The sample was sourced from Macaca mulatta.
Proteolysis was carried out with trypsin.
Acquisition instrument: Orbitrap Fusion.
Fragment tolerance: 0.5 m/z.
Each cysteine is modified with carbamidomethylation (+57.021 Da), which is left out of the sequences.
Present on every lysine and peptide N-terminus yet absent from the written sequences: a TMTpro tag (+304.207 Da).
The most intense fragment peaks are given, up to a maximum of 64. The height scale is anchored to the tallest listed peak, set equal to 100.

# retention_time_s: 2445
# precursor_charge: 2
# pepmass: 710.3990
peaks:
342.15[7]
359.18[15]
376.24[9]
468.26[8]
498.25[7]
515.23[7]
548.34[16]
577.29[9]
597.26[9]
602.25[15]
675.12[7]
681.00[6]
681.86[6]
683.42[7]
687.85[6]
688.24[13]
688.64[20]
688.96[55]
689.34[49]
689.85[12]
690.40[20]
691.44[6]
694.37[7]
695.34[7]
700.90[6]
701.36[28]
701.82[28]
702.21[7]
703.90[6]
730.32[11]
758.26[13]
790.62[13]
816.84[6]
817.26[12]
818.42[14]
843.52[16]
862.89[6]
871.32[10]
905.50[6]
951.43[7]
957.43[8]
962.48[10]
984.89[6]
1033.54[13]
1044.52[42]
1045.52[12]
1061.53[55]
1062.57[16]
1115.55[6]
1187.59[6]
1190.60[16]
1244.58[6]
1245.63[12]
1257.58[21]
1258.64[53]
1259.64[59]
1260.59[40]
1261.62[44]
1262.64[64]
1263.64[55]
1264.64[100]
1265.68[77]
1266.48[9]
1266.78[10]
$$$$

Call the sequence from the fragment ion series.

Precursor neutral mass is 1418.783 Da (m/z 710.3990, charge state 2+).

y ladder, starting at 19.018 for water plus a proton, read from the C-terminus:
y? 359.18: +340.16 = an unread stretch
y? 515.23: +156.05 = maybe R, or G + V; order not shown
y? 602.25: +87.02 = S
y? 730.32: +128.07 = Q
y? 843.52: +113.20 = L/I
y? 957.43: +113.91 = N
y? 1044.52: +87.09 = S
How far from the last y ion to MH+? 375.27 = A with the terminal +304.21

b ions: N-terminus first, starting mass one proton (1.007):
b1 376.24: +375.23 = A with the terminal +304.21
b3 577.29: +201.05 = maybe N + S; order not shown
b4 690.40: +113.11 = L/I
b5 818.42: +128.02 = Q
b6 905.50: +87.08 = S
b7 962.48: +56.98 = G
b8 1061.53: +99.05 = V
b10 1245.63: +184.10 = maybe A + L/I, or P + S; order not shown
Last b ion to MH+ minus water: 156.15 = R

That gives ASNLQSGV<184.10>R; these steps do not settle the rest. Read L as L or I.

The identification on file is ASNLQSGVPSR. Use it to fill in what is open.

PS weighs 184.085, for the gap of 184.10.
The peptide's calculated mass is 1418.780 Da.

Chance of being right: 99%
Fragment matches: y3-NH3 342.15, y3 359.18, b1 376.24, y5-NH3 498.25, y5 515.23, b3 577.29, y6 602.25, b4 690.40, b4 iso1 691.44, precursor-H2O++ 701.36, y7 730.32, b5 818.42, y8 843.52, b6 905.50, y9 957.43, b7 962.48, a8 1033.54, y10 1044.52, y10 iso1 1045.52, b8 1061.53, b8 iso1 1062.57, b10 1245.63